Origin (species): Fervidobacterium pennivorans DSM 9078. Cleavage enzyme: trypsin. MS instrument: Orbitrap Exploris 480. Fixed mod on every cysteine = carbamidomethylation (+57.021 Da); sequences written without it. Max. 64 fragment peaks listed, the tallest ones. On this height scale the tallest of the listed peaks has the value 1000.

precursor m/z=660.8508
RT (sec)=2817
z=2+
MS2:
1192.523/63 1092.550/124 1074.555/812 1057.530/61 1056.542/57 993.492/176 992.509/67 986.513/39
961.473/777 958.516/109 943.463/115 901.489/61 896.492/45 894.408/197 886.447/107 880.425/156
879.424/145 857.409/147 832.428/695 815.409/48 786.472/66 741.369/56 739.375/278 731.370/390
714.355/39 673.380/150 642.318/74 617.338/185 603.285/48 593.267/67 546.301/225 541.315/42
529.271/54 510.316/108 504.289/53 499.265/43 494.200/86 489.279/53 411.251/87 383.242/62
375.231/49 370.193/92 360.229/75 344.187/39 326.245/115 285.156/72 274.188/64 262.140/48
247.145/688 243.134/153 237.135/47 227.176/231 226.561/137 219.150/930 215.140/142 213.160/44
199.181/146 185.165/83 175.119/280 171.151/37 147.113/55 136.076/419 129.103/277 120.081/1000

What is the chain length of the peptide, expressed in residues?
It has 12 residues.

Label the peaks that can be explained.
175.119 [y1 +R], 274.188 [y2 +V], 546.301 [y5 +GNT], 617.338 [y6 +A], 961.473 [y9 +ETN], 1074.555 [y10 +I], 247.145 [b2 +FV], 360.229 [b3 +I], 832.428 [b8], 529.271 [y5-NH3], 714.355 [y7-NH3], 943.463 [y9-H2O], 1056.542 [y10-H2O], 1057.530 [y10-NH3], 219.150 [a2], 185.165 [int. VI-CO], 213.160 [int. VI], 215.140 [int. IE-CO], 243.134 [int. IE], 120.081 [imm F]

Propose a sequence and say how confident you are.
FVIETNAGNTVR
Estimated probability: 99%
Likely co-fragmented peptide: IKSGGTGYDIVFPSGDHVK [z=3] - 147.113 [y1], 383.242 [y3], 642.318 [y6], 739.375 [y7], 879.424 [b9], 886.447 [y8], 992.509 [b10]